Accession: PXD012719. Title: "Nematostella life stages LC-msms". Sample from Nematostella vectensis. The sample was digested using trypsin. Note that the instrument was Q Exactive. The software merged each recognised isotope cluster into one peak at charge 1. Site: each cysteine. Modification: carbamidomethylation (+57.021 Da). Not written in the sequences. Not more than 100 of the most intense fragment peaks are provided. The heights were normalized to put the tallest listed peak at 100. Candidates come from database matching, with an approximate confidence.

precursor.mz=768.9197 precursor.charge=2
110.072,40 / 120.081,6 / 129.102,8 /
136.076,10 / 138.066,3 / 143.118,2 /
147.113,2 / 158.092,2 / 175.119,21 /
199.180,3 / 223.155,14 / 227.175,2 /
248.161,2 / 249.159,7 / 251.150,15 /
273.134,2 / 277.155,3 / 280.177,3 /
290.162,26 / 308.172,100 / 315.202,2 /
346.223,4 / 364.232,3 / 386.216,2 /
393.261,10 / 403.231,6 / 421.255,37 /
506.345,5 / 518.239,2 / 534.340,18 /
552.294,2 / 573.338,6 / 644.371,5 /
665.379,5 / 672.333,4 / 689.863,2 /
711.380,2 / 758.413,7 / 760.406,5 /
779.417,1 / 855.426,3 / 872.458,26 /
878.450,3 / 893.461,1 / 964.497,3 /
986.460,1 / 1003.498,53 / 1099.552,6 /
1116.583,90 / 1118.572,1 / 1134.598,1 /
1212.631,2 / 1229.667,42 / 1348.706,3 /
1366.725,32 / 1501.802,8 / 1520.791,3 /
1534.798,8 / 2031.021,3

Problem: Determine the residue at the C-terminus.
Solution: That is arginine (R).

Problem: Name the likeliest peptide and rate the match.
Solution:
1. GLHILMNNAGIIDR (99%)

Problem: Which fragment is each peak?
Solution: 175.119: y1, 403.231: y3, 573.338: y5, 644.371: y6, 758.413: y7, 872.458: y8, 1003.498: y9, 1116.583: y10, 1229.667: y11, 1366.725: y12, 308.172: b3, 421.255: b4, 534.340: b5, 665.379: b6, 779.417: b7, 893.461: b8, 964.497: b9, 1134.598: b11, 158.092: y1-NH3, 855.426: y8-NH3, 1099.552: y10-NH3, 1212.631: y11-NH3, 1348.706: y12-H2O, 290.162: b3-H2O, 143.118: a2, 280.177: a3, 393.261: a4, 506.345: a5, 760.406: parent-NH3²⁺, 199.180: IL-CO internal, 223.155: LH-CO internal, 227.175: IL internal, 251.150: LH internal, 364.232: LHI internal, 110.072: imm. H

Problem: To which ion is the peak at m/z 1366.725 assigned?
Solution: Identity of m/z 1366.725: y12 - the last 12 residues (HILMNNAGIIDR), charge 1+.

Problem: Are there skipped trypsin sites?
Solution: No, none.